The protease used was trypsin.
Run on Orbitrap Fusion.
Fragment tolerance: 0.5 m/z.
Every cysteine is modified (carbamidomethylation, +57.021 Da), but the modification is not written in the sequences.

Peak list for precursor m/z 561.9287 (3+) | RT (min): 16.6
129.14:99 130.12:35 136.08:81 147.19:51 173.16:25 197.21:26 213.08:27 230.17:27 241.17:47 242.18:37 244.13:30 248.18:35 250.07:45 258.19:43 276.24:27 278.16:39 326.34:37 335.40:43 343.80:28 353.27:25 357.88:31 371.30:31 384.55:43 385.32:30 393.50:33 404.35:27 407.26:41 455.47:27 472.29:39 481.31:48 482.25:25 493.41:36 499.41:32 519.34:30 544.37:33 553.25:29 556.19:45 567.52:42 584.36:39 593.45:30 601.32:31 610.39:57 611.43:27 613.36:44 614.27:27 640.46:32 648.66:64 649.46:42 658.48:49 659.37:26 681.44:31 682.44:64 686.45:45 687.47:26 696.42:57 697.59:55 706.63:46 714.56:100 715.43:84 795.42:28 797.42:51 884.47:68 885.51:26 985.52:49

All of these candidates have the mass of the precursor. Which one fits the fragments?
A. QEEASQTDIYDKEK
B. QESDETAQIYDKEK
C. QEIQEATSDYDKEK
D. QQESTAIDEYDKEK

C
A count of matched b and y ions gives 10 for A, 7 for B, 13 for C and 8 for D.

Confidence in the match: 99%
Peaks accounted for: 129.14 is y1-H2O; 136.08 is imm Y; 147.19 is y1; 230.17 is a2; 258.19 is b2; 276.24 is y2; 353.27 is b3-H2O; 371.30 is b3; 404.35 is y3; 481.31 is b4-H2O; 493.41 is y8^2+; 499.41 is b4; 519.34 is y4; 556.19 is precursor-H2O^3+; 593.45 is y10^2+; 610.39 is b5-H2O; 611.43 is b5-H2O iso1; 682.44 is y5; 797.42 is y6; 884.47 is y7; 885.51 is y7 iso1; 985.52 is y8